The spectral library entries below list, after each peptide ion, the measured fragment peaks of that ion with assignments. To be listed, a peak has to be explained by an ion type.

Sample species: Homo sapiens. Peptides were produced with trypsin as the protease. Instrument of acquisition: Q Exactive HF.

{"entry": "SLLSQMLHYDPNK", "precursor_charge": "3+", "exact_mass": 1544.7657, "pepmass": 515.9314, "masses": [147.113, 173.128, 199.180, 201.123, 212.102, 216.098, 227.175, 244.127, 251.150, 261.156, 296.198, 301.127, 341.184, 347.136, 358.208, 382.188, 416.153, 460.224, 473.234, 636.296, 773.361, 886.437, 1017.473], "heights": [15, 100, 26, 25, 10, 13, 12, 2, 2, 9, 2, 2, 3, 3, 35, 2, 12, 2, 5, 6, 9, 7, 6], "ann": ["y1", "a2", "LL-CO internal", "b2", "PN internal", "SQ internal", "LL internal", "y2-NH3", "LH internal", "y2", "b3-H2O", "HY internal", "y3-NH3", "SQM internal", "y3", "MLH internal", "HYD internal", "LSQM internal", "y4", "y5", "y6", "y7", "y8"]}
Confidence in the match: 99%